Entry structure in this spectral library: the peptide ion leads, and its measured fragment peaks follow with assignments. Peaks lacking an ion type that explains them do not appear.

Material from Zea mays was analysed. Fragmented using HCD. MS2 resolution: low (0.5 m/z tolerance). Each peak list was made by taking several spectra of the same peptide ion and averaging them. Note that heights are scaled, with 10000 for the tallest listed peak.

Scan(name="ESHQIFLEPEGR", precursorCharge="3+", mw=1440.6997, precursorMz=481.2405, mz_values=[120.17, 158.15, 175.10, 199.12, 215.14, 232.18, 336.25, 343.25, 361.21, 440.23, 441.26, 458.30, 459.28, 464.26, 569.30, 577.36, 587.35, 595.33, 596.32, 613.66, 700.47, 724.41, 725.43, 742.41, 743.43, 847.60, 855.42], intensity_values=[1981, 847, 1930, 1643, 923, 3999, 867, 618, 1807, 779, 828, 10000, 1182, 2566, 1576, 1656, 2581, 2296, 991, 1559, 1726, 1096, 549, 2615, 858, 602, 645], annotation=["immonium F", "y1-NH3", "y1", "b2-H2O", "y2-NH3", "y2", "b3-H2O", "y3-H2O", "y3", "y4-H2O", "y4-NH3", "y4", "y4 iso1", "b4-H2O", "y5-H2O", "b5-H2O", "y5", "b5", "b5 iso1", "y10(2+)", "y6", "b6-H2O", "b6-H2O iso1", "b6", "b6 iso1", "y7", "b7"])
Chance of being right: 0.99

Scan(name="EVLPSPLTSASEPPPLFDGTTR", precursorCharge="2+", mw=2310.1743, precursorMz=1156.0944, mz_values=[229.15, 434.31, 549.39, 1003.62, 1004.63, 1100.68, 1101.66, 1229.72, 1230.70, 1316.75, 1317.74, 1387.79, 1388.77, 1474.84, 1475.82, 1575.88, 1576.88, 1786.00, 1787.01], intensity_values=[983, 2639, 762, 1039, 608, 10000, 6367, 712, 510, 1519, 1240, 844, 628, 1055, 984, 853, 762, 418, 469], annotation=["b2", "y4", "y5", "y9", "y9 iso1", "y10", "y10 iso1", "y11", "y11 iso1", "y12", "y12 iso1", "y13", "y13 iso1", "y14", "y14 iso1", "y15", "y15 iso1", "y17", "y17 iso1"])
Chance of being right: 0.99

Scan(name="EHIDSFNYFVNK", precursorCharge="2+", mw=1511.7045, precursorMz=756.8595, mz_values=[147.17, 244.16, 249.14, 261.19, 267.19, 360.29, 362.36, 380.28, 477.34, 507.37, 564.31, 670.43, 692.54, 747.84, 784.53, 825.49, 843.48, 844.43, 988.49, 1006.54, 1018.59, 1133.62, 1134.59, 1153.63, 1246.65, 1247.68], intensity_values=[2455, 1688, 10000, 4866, 9775, 2299, 1710, 3708, 2368, 2856, 1406, 1335, 1267, 1260, 1091, 1539, 1780, 1235, 1509, 1946, 1797, 4695, 2299, 1088, 4487, 1970], annotation=["y1", "y2-NH3", "b2-H2O", "y2", "b2", "y3", "b3-H2O", "b3", "b4-H2O", "y4", "b5-H2O", "y5", "y11(2+)", "parent-H2O(2+)", "y6", "b7-H2O", "b7", "b7 iso1", "b8-H2O", "b8", "y8", "y9", "y9 iso1", "b9", "y10", "y10 iso1"])
Chance of being right: 0.99

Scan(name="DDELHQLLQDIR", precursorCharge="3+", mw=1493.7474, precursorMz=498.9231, mz_values=[158.13, 175.14, 203.05, 231.08, 266.16, 271.24, 288.21, 342.16, 360.25, 403.36, 404.35, 514.29, 515.31, 531.32, 532.26, 610.37, 644.42, 645.51, 720.31, 738.37, 739.42, 757.55, 758.54, 851.50, 852.45, 885.55, 886.59], intensity_values=[454, 1841, 1262, 1383, 1002, 657, 10000, 283, 436, 1808, 551, 975, 320, 3291, 1171, 506, 1759, 522, 446, 2075, 850, 1310, 329, 1158, 569, 1339, 623], annotation=["y1-NH3", "y1", "a2", "b2", "y4(2+)", "y2-NH3", "y2", "b3-H2O", "b3", "y3", "y3 iso1", "y4-NH3", "y4-NH3 iso1", "y4", "y4 iso1", "b5", "y5", "y5 iso1", "b6-H2O", "b6", "b6 iso1", "y6", "y6 iso1", "b7", "b7 iso1", "y7", "y7 iso1"])
Chance of being right: 0.99

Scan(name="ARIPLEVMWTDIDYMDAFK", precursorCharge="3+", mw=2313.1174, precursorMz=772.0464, mz_values=[130.25, 136.07, 147.19, 159.15, 183.23, 211.23, 228.25, 294.25, 341.29, 365.31, 390.32, 480.39, 481.32, 523.47, 549.02, 551.43, 611.41, 612.40, 652.56, 680.55, 681.54, 751.64, 774.49, 775.46, 779.60, 780.59, 882.63, 889.48, 890.48, 910.64, 911.61, 1002.57, 1003.55, 1096.69, 1097.66, 1117.58, 1118.61, 1218.59, 1219.59, 1312.78, 1313.76, 1404.74, 1405.69], intensity_values=[2190, 898, 998, 7954, 678, 1281, 845, 1388, 1244, 1709, 858, 1890, 701, 561, 1045, 1439, 1639, 618, 1030, 8984, 2661, 1509, 3096, 1185, 8677, 3374, 3655, 4302, 1884, 10000, 4006, 2241, 1105, 1423, 664, 3826, 1909, 3701, 2194, 1708, 1202, 1434, 984], annotation=["y1-NH3", "immonium Y", "y1", "immonium W", "y3(2+)", "b2-NH3", "b2", "y2", "b3", "y3", "b7(2+)", "y4", "y4 iso1", "a5", "b9(2+)", "b5", "y5", "y5 iso1", "a6", "b6", "b6 iso1", "a7", "y6", "y6 iso1", "b7", "b7 iso1", "y14(2+)", "y7", "y7 iso1", "b8", "b8 iso1", "y8", "y8 iso1", "b9", "b9 iso1", "y9", "y9 iso1", "y10", "y10 iso1", "b11", "b11 iso1", "y11", "y11 iso1"])
Chance of being right: 0.99